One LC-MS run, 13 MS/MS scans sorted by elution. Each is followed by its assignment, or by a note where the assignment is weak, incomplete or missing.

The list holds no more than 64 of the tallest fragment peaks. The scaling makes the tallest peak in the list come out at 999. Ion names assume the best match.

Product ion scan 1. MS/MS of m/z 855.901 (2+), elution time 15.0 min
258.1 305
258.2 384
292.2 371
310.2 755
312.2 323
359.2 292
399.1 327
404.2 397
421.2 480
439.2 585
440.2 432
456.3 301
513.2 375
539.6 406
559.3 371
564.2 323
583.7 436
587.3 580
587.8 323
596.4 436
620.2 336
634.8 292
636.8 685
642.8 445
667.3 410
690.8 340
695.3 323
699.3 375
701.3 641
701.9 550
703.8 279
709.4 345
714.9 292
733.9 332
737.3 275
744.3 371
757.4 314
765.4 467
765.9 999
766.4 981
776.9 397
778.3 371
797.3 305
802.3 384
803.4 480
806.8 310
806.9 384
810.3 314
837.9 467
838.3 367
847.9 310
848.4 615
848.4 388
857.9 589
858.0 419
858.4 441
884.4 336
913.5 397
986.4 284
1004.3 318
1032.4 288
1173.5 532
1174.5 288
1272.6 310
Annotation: y2 (310.2), y3 (439.2), y5 (667.3), b4 (456.3), b8 (913.5), b10 (1173.5), b11 (1272.6), y2-18 (292.2), b10 13C (1174.5)
Top candidate: KQAKEEAQMEVEQY
Probability correct: 99%
Next best: -
Modified residues: none | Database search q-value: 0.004

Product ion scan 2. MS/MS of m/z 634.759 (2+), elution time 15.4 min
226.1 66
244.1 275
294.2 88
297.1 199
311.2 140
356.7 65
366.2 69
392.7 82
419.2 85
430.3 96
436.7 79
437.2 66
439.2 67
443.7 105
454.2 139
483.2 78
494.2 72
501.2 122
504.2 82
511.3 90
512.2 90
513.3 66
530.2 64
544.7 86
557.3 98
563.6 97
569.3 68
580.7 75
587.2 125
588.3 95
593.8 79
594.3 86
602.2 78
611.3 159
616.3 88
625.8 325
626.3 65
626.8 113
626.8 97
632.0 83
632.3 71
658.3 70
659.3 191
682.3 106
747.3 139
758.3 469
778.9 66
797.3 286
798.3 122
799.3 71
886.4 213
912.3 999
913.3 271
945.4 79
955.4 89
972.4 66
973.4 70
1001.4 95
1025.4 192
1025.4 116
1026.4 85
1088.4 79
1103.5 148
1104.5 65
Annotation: y2 (297.1), y4 (483.2), y5 (611.3), y6 (682.3), y7 (797.3), y8 (912.3), y9 (1025.4), b2 (244.1), b5 (587.2), b6 (658.3), b9 (972.4), b10 (1103.5), y5-17 (594.3), b2-18 (226.1), b4-18 (454.2), b5-18 (569.3), b9-17 (955.4), p-18^2 (625.8), y7 13C (798.3), y8 13C (913.3), b10 13C (1104.5)
Top candidate: ENIDDAKDAMM[Oxidation]
Probability correct: 90%
Next best: ENIDDAKDAM[Oxidation]M (10%)
Modified residues: oxidation on M11 | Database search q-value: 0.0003 | Termini: one end was not made by the enzyme

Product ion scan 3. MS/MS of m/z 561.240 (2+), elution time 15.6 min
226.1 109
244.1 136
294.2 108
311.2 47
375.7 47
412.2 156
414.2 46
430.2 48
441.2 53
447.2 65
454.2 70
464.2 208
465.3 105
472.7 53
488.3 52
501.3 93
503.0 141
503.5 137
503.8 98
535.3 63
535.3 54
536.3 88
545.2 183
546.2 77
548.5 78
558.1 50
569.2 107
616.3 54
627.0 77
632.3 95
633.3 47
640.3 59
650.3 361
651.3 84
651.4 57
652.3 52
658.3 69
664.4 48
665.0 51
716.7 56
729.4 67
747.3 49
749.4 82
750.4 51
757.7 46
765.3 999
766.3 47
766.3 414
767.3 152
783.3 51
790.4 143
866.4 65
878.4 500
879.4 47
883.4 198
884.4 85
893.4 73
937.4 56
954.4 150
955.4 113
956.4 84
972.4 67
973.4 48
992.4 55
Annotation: y4 (464.2), y5 (535.3), y6 (650.3), y7 (765.3), y8 (878.4), y9 (992.4), b2 (244.1), b6 (658.3), b9 (972.4), y4-17 (447.2), y6-18 (632.3), y7-18 (747.3), b2-18 (226.1), b4-18 (454.2), b5-18 (569.2), b6-18 (640.3), b8-18 (883.4), b9-18 (954.4), y6 13C (651.3), y7 13C (766.3), y8 13C (879.4), b9 13C (973.4)
Top candidate: ENIDDAKDAM
Probability correct: 99%
Next best: -
Modified residues: none | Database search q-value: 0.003 | Termini: one end was not made by the enzyme

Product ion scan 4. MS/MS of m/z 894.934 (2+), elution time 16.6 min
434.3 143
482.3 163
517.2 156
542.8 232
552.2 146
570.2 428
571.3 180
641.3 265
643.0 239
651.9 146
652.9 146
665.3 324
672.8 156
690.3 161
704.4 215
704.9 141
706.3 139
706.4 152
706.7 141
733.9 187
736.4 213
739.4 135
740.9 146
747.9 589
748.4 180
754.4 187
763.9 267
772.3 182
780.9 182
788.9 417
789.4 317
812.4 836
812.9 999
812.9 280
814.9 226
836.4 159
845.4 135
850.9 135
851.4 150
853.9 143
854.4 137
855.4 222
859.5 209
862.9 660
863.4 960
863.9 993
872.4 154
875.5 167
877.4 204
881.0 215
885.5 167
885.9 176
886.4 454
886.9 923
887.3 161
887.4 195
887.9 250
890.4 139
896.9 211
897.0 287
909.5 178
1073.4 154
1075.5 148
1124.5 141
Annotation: y4 (570.2), y5 (641.3), y6 (754.4), y10 (1124.5), y15^2 (788.9), y16^2 (845.4), b7 (665.3), b8 (736.4), b15^2 (747.9), b16^2 (812.4), y4-18 (552.2), b10-17 (890.4), p-18^2 (885.9), y4 13C (571.3)
Top candidate: VINGGSHAGNKLAM[Oxidation]QEF
Probability correct: 99%
Next best: -
Modified residues: oxidation on M14 | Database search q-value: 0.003 | Termini: one end was not made by the enzyme

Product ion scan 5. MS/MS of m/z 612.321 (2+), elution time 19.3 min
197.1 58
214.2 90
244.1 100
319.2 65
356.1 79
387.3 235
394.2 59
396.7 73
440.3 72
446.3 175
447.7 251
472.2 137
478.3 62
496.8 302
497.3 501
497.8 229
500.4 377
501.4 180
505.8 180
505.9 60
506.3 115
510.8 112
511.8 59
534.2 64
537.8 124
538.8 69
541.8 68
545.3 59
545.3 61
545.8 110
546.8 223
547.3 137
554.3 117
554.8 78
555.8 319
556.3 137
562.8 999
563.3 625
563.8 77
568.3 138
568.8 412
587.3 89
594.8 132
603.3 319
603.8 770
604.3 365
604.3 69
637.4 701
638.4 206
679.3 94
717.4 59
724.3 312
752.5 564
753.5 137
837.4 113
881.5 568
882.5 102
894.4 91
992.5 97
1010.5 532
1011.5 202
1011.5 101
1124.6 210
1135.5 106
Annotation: y3 (387.3), y4 (500.4), y5 (637.4), y5^2 (319.2), y6 (752.5), y7 (881.5), y8 (1010.5), y8^2 (505.8), y9 (1124.6), y9^2 (562.8), b2 (214.2), b4 (472.2), b5 (587.3), b6 (724.3), b7 (837.4), b8^2 (497.3), b9^2 (546.8), y8-18 (992.5), b2-17 (197.1), p-18^2 (603.3), y5 13C (638.4), y6 13C (753.5), y7 13C (882.5), y8 13C (1011.5)
Top candidate: VNEEDHLRVI
Probability correct: 99%
Next best: -
Modified residues: none | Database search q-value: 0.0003 | Termini: one end was not made by the enzyme

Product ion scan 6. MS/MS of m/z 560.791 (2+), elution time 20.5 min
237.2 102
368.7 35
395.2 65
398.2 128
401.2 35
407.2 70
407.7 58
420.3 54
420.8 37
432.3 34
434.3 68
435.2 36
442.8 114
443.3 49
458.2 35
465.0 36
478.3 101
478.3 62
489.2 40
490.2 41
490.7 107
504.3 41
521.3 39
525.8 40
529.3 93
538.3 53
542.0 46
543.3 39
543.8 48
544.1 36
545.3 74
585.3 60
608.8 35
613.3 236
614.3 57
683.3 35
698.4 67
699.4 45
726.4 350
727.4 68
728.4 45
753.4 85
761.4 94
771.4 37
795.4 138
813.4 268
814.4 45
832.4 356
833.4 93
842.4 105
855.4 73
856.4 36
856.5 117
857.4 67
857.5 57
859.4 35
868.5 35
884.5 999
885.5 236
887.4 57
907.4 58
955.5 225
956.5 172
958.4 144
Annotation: y2 (237.2), y4 (395.2), b5 (613.3), b6 (726.4), b7 (813.4), b8 (884.5), b8^2 (442.8), b9 (955.5), b9^2 (478.3), y5-18 (490.2), b7-18 (795.4), a5 (585.3), a6 (698.4), a8 (856.5), b5 13C (614.3), b6 13C (727.4), b7 13C (814.4), b8 13C (885.5), b9 13C (956.5)
Top candidate: AQRQEISAAF
Probability correct: 99%
Next best: -
Modified residues: none | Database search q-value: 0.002 | Termini: one end was not made by the enzyme

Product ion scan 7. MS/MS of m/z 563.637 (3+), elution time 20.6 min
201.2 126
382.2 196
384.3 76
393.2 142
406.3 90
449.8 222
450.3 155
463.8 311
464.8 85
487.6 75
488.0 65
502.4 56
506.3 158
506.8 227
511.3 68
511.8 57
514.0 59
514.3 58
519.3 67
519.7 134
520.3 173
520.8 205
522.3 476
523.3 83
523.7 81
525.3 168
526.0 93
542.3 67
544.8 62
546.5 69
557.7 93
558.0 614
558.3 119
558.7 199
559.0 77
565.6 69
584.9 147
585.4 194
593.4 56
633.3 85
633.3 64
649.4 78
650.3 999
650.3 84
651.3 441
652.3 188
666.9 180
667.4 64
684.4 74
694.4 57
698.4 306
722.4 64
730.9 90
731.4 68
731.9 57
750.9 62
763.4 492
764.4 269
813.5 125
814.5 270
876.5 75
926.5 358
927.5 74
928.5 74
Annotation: y3 (393.2), y4 (522.3), y5 (650.3), y6 (763.4), y6^2 (382.2), y7 (876.5), y11^2 (666.9), y12^2 (730.9), y13^3 (525.3), b6 (684.4), b7 (813.5), b8 (926.5), b8^2 (463.8), b9^2 (520.3), y5-17 (633.3), b9-18^2 (511.3), a2 (201.2), a5 (585.4), p-18^3 (558.0), y4 13C (523.3), y6 13C (764.4), b8 13C (927.5)
Top candidate: DIKKQAEILQESRM
Probability correct: 99%
Next best: -
Modified residues: none | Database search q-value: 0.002 | Termini: one end was not made by the enzyme

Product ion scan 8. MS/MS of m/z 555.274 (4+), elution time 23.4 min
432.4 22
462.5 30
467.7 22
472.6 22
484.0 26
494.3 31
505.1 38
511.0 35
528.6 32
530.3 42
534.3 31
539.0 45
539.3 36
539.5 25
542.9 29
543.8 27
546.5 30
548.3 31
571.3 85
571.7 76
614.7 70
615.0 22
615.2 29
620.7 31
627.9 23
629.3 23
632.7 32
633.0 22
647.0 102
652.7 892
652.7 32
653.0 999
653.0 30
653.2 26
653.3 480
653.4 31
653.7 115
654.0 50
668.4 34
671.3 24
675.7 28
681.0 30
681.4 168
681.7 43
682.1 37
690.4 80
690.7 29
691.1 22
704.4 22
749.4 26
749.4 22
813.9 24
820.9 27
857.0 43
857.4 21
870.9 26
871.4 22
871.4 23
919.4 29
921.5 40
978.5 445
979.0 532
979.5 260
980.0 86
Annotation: y11^2 (653.0), b5 (530.3), b17^2 (979.0), b17-18^3 or b17-17^3 (647.0)
Top candidate: TNDKARVEVERDNLAEDIM
Probability correct: 99%
Next best: -
Modified residues: none | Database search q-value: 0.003 | Termini: one end was not made by the enzyme

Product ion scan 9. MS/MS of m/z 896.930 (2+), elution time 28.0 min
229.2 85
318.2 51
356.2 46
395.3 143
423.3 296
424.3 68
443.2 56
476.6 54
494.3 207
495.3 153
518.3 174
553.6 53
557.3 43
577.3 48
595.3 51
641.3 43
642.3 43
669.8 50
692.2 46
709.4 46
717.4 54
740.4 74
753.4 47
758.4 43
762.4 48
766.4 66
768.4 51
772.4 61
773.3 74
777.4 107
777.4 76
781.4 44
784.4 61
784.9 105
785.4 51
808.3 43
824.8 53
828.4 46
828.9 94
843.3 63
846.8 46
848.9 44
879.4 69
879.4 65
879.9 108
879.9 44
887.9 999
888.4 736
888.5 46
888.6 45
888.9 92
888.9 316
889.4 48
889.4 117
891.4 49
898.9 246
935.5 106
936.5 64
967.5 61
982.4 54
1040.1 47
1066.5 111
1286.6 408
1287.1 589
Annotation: y4 (518.3), y6 (777.4), y8 (935.5), y9 (1066.5), y14^2 (784.4), b4-17 (423.3), b5-17 (494.3), b6-17 (595.3), b7-18 (709.4), p-18^2 (887.9), b4-17 13C (424.3), y8 13C (936.5)
Top candidate: QPTLATDMGTMQERIT
Probability correct: 80%
Next best: other (20%)

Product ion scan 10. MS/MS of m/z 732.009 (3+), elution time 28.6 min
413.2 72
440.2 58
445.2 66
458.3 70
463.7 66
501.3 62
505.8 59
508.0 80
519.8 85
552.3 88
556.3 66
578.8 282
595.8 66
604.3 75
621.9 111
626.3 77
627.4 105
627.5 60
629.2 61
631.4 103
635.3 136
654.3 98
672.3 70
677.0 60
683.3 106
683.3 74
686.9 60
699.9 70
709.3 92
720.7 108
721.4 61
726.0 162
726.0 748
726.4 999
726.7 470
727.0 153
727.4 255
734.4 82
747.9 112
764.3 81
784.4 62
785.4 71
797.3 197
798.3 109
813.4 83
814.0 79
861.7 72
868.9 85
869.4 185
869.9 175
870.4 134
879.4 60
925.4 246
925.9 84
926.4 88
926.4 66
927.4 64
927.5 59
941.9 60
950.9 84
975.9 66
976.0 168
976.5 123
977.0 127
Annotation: y4 (552.3), y5 (683.3), y6 (797.3), y7 (925.4), y8^2 (519.8), y14^2 (868.9), y15^2 (925.9), y16^2 (976.0), b4 (458.3), b7 (784.4), b10^2 (578.8), b11^2 (635.3), b16^2 (950.9), b4-18 (440.2), b6-17 (654.3), p-18^3 (726.4), y6 13C (798.3)
Top candidate: QDTIGRLQDEIQNMKEEM[Oxidation]
Probability correct: 90%
Next best: QDTIGRLQDEIQNM[Oxidation]KEEM (10%)
Modified residues: oxidation on M18 | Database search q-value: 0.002 | Termini: one end was not made by the enzyme

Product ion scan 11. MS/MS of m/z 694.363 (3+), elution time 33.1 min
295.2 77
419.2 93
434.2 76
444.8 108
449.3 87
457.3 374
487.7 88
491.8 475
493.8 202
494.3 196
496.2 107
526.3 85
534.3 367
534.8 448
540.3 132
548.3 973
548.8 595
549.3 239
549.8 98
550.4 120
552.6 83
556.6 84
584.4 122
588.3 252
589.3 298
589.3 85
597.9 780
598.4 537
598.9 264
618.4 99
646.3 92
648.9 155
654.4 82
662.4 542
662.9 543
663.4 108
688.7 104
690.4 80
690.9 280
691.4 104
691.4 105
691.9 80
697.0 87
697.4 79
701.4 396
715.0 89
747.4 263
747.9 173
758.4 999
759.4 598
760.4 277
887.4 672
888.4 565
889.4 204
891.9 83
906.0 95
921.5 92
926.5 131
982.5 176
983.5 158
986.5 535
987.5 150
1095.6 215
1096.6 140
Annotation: y4 (457.3), y5 (588.3), y6 (701.4), y7 (758.4), y8 (887.4), y9 (986.5), y9^2 (493.8), y16^2 (891.9), b9 (982.5), b9^2 (491.8), b10 (1095.6), b10^2 (548.3), b11^2 (597.9), b12^2 (662.4), b13^2 (690.9), b14^2 (747.4), b6-18 (646.3), p-18^3 (688.7), y7 13C (759.4), y9 13C (987.5), b10 13C (1096.6)
Top candidate: AKVIHDNFGIVEGLMTTVH
Probability correct: 99%
Next best: -
Modified residues: none | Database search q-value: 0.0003 | Termini: one end was not made by the enzyme

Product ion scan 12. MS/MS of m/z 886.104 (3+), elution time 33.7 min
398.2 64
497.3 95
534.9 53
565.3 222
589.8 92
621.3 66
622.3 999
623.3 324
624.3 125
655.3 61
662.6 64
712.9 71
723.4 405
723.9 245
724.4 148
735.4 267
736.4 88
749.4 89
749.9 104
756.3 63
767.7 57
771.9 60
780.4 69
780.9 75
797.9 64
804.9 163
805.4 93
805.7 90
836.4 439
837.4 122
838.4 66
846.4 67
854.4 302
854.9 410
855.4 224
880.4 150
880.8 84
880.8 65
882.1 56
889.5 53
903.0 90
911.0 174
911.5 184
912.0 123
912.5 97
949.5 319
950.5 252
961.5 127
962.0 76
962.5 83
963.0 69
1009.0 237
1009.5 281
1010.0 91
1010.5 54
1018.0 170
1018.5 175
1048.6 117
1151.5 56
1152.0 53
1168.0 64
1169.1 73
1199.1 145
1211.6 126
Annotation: y4 (565.3), y5 (622.3), y6 (735.4), y7 (836.4), y8 (949.5), y9 (1048.6), y13^2 (723.4), b11 (1211.6), b15^2 (804.9), b16^2 (854.4), b17^2 (911.0), b18^2 (961.5), b19^2 (1018.5), b22^2 (1168.0), b19-18^2 (1009.0), p-18^3 (880.4), y5 13C (623.3), y6 13C (736.4), y7 13C (837.4)
Top candidate: SSSSLEKSYELPDGQVITIGNERF
Probability correct: 90%
Next best: -
Modified residues: none | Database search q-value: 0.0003 | Termini: one end was not made by the enzyme

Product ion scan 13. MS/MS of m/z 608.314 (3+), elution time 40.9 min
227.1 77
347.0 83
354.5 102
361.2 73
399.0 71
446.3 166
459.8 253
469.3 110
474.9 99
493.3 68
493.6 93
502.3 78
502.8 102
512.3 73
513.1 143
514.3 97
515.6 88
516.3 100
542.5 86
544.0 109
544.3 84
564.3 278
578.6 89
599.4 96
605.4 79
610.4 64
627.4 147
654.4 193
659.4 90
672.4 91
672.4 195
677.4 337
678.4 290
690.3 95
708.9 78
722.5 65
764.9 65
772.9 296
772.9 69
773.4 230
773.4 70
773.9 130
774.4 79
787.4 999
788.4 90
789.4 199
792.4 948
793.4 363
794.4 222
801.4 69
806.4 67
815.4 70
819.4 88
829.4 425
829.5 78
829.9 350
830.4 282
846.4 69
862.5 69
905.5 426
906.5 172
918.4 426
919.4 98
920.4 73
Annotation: y4 (564.3), y5 (677.4), y6 (792.4), y7 (905.5), y14^2 (862.5), b6 (672.4), b7 (787.4), b8 (918.4), b8^2 (459.8), b9^2 (516.3), b13^2 (772.9), b14^2 (829.4), y5-18 (659.4), b6-18 (654.4), b7 13C (788.4), y6 13C (793.4), y7 13C (906.5), b8 13C (919.4)
Top candidate: VSRSELDMLDIREIF
Probability correct: 99%
Next best: -
Modified residues: none | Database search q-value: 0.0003 | Termini: one end was not made by the enzyme

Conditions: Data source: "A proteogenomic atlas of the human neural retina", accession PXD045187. Taxon: Homo sapiens. Recorded for this sample: material: neural retina; clinical group: healthy (no visual impairment). The protease used was chymotrypsin. Acquisition instrument: timsTOF Pro 2. The fragment scans are low resolution (about ±0.5 m/z).